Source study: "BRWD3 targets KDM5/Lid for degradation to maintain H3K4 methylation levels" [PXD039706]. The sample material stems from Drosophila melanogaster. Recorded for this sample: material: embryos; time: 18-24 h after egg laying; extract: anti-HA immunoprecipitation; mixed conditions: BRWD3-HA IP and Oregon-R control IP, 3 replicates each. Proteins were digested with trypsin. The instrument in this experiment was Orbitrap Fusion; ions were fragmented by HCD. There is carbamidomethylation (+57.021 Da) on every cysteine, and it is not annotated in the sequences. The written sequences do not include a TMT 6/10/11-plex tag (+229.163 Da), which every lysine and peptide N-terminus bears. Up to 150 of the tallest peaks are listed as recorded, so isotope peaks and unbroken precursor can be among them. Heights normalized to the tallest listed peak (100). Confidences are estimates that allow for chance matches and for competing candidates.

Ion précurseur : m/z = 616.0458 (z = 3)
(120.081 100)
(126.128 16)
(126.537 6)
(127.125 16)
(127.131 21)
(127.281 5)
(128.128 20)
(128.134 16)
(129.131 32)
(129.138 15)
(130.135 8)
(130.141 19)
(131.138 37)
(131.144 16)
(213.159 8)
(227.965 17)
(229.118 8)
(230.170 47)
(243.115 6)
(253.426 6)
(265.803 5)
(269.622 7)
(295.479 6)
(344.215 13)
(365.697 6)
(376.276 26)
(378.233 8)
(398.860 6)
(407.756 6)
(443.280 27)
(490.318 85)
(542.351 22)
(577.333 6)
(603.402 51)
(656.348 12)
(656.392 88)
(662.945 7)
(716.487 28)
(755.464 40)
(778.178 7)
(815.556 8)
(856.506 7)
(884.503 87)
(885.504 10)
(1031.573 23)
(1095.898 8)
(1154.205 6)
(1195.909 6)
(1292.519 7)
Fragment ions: 376.276 is y1 +K, 490.318 is y2 +N, 603.402 is y3 +I, 716.487 is y4 +L, 815.556 is y5 +V, 344.215 is b1 +N, 443.280 is b2 +V, 542.351 is b3 +V, 656.392 is b4 +N, 755.464 is b5 +V, 884.503 is b6 +E, 1031.573 is b7 +F, 856.506 is a6, 213.159 is internal-VL, 229.118 is internal-VE, 120.081 is immonium F, 230.170 is whole tag, 126.128 is reporter ion, 127.125 is reporter ion, 127.131 is reporter ion, 128.128 is reporter ion, 128.134 is reporter ion, 129.131 is reporter ion, 129.138 is reporter ion, 130.135 is reporter ion, 130.141 is reporter ion, 131.138 is reporter ion, 131.144 is reporter ion, 885.504 is b6 13C
Top hit: NVVNVEFVLINK
Estimated confidence: firm
Molecular formula: C80[13C]8H146N18[15N]2O22 | Monoisotopic mass: 1845.1130 Da | Precursor neutral mass: 1845.116 Da | Residues whose order the peaks leave open: none